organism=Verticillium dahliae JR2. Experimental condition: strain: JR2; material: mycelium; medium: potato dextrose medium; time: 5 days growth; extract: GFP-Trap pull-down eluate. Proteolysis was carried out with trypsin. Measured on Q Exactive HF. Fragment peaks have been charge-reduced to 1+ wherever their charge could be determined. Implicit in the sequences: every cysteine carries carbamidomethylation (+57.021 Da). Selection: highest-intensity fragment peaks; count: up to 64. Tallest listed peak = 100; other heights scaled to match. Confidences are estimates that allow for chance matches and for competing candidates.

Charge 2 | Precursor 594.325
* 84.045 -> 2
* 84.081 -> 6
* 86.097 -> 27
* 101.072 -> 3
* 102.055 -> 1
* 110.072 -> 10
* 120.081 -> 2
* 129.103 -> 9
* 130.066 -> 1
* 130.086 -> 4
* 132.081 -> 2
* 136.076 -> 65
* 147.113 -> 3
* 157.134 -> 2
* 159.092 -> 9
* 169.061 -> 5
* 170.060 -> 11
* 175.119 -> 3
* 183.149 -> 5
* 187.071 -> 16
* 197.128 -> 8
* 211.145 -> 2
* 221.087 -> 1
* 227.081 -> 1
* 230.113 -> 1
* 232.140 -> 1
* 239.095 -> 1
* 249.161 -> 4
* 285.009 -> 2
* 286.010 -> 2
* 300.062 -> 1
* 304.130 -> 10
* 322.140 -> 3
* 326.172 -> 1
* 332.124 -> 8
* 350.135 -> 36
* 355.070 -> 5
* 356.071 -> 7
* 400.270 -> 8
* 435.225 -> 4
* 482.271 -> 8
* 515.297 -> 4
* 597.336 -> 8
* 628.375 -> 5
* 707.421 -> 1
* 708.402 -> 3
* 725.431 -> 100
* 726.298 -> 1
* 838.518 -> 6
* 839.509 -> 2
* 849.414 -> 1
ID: EGYLPIDRPK (prob. 0.99)
Formula: C54H86N14O16
Theoretical neutral mass: 1186.6346 Da
Share of listed intensity explained: 76%
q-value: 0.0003
Precursor neutral mass: 1186.635 Da
Residues the ladder does not order: E1-G2, R8-P9
Fragment annotation:
84.045,imm(E-H2O)
84.081,imm(K-NH3)
86.097,imm(L/I)
102.055,a1
129.103,y1-H2O
130.086,y1-NH3
136.076,imm(Y)
147.113,y1
169.061,b2-H2O
183.149,internal-LP-CO
187.071,b2
211.145,internal-LP
322.140,a3
326.172,internal-PID
332.124,b3-H2O
350.135,b3
400.270,y3
482.271,internal-PIDR
515.297,y4
628.375,y5
707.421,y6-H2O
708.402,y6-NH3
725.431,y6
838.518,y7